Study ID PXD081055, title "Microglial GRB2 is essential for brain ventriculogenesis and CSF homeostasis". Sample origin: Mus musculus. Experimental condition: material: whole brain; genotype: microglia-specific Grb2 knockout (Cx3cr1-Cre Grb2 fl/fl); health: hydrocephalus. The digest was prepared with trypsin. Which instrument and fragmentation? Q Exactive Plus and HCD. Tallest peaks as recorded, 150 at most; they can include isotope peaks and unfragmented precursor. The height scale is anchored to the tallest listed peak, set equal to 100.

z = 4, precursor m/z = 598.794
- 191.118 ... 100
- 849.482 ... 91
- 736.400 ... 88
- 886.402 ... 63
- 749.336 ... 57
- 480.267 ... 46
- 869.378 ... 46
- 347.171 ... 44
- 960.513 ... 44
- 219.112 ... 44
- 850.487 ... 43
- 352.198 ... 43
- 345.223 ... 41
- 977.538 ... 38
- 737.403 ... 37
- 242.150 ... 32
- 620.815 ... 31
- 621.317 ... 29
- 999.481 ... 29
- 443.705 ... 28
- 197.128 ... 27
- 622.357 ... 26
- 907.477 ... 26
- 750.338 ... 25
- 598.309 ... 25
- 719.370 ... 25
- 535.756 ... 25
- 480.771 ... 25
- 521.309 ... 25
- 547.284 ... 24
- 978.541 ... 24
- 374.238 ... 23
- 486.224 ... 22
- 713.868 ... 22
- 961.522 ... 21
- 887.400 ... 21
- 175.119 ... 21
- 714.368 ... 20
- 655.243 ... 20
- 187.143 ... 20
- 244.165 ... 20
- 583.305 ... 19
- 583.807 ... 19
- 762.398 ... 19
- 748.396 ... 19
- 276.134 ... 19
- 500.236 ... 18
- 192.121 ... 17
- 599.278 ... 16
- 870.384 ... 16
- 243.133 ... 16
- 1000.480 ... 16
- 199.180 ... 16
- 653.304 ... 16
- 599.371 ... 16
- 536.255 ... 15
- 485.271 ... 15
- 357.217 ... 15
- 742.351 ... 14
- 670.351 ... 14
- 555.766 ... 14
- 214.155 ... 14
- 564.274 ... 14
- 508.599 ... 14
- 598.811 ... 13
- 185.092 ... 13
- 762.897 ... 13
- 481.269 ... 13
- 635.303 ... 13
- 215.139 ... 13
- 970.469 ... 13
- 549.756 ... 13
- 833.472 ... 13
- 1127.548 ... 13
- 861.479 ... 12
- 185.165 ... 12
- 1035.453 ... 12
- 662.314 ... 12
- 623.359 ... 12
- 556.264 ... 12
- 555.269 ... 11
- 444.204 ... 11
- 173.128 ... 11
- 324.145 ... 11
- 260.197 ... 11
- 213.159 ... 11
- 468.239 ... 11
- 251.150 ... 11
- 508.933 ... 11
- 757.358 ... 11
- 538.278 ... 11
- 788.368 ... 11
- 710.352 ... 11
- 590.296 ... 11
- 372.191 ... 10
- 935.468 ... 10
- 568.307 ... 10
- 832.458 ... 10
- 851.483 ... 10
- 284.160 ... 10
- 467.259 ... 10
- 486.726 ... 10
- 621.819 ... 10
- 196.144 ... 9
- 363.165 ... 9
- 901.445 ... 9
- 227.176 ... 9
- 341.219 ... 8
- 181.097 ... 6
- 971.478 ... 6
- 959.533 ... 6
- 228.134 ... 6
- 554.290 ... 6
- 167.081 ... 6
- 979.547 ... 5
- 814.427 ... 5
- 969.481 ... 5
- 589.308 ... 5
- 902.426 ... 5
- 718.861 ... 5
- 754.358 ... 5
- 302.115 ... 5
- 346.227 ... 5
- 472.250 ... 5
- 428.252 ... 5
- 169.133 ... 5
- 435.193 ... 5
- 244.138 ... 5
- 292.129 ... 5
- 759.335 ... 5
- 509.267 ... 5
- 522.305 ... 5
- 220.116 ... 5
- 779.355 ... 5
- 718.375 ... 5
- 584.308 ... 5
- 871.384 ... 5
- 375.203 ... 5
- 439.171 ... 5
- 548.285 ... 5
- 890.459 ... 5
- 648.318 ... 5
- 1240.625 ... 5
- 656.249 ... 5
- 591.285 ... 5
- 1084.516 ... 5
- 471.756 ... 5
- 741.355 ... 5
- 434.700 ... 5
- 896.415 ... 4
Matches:
#1 TLHWDTDPSVLQLHSDSDLGR: very high
Matched intensity: 34%; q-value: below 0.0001; Organism: Mus musculus; Neutral mass: 2391.147 Da
Assignments:
  886.402 y8+
  749.336 y7+
  869.378 b7+
  352.198 b3+
  345.223 y3+
  620.815 y11++
  621.317 y11++ M+1
  999.481 y9+
  443.705 y8++
  197.128 b2-H2O+
  750.338 y7+ M+1
  547.284 y5+
  713.868 y13++
  887.400 y8+ M+1
  175.119 y1+
  714.368 y13++ M+1
  187.143 a2+
  762.398 y14++
  870.384 b7+ M+1
  1000.480 y9+ M+1
  653.304 b5+
  670.351 y12++
  555.766 y10-NH3++
  564.274 y10++
  508.599 y14+++
  762.897 y14++ M+1
  215.139 b2+
  1127.548 y10+
  1035.453 b9-H2O+
  662.314 y6+
  556.264 y10-NH3++ M+1
  555.269 y10-H2O++
  444.204 y8++ M+1
  508.933 y14+++ M+1
  538.278 b4+
  284.160 internal PSV
  621.819 y11++ M+2
  341.219 internal VLQ
  754.358 b6+
  346.227 y3+ M+1
  428.252 internal SVLQ
  435.193 b7++
  509.267 y14+++ M+2
  871.384 b7+ M+2
  439.171 internal HWD
  548.285 y5+ M+1
  1240.625 y11+
  434.700 y8-H2O++